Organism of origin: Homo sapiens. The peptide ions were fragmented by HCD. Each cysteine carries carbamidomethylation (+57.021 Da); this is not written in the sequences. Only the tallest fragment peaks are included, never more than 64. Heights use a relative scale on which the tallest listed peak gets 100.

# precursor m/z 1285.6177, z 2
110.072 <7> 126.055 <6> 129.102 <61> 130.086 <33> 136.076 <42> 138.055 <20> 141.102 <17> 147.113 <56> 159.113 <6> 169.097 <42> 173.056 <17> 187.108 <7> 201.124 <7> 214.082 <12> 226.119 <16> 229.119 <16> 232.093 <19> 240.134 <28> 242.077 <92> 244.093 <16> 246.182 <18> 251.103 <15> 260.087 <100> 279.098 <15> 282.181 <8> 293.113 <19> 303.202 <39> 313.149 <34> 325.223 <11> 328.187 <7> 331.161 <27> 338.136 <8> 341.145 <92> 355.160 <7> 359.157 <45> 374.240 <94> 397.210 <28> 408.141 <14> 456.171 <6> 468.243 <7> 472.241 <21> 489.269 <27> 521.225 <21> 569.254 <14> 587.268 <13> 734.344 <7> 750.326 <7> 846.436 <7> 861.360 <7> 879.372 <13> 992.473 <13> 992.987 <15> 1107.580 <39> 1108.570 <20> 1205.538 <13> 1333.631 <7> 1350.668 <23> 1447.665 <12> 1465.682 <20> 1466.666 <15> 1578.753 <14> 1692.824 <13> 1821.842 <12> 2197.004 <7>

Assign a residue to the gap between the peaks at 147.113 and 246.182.
Difference 99.069, in line with valine (V) (residue mass 99.068).

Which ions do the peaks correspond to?
b3 = 260.087 | y4 = 374.240 | b4-18 = 341.145 | b3-18 = 242.077 | y1-18 = 129.102 | y1 = 147.113 | b4 = 359.157 | imm. Y = 136.076 | int SV-18 = 169.097 | y10 = 1107.580 | y3 = 303.202 | y1-17 = 130.086 | y5 = 489.269 | a4 = 331.161 | y12 = 1350.668 | int IDYE = 521.225 | b5 = 472.241 | y13 = 1465.682 | a3 = 232.093 | int YE = 293.113 | y2 = 246.182 | b2 = 173.056 | int ID = 229.119 | int DQ = 244.093 | int DY = 279.098 | int DY-28 = 251.103 | int DYE = 408.141 | b6-18 = 569.254 | b6 = 587.268 | b8 = 879.372 | y13-18 = 1447.665 | int ID-28 = 201.124 | b8-18 = 861.360 | y15^2 = 846.436 | int VID = 328.187 | b7 = 750.326 | int SV = 187.108 | y12-17 = 1333.631 | b19 = 2197.004 | int SV-28 = 159.113

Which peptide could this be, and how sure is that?
DGSVIDYELIDQDARDLYDAGVK
ID confidence: 0.99

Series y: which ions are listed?
y1, y2, y3, y4, y5, y10, y12, y13 and y15.

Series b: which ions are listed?
b2, b3, b4, b5, b6, b7, b8 and b19.

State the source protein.
Annexin A2 (ANXA2, P07355), residues 182 to 204.

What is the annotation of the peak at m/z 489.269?
m/z 489.269 is y5: the last 5 residues (DAGVK), charge 1+.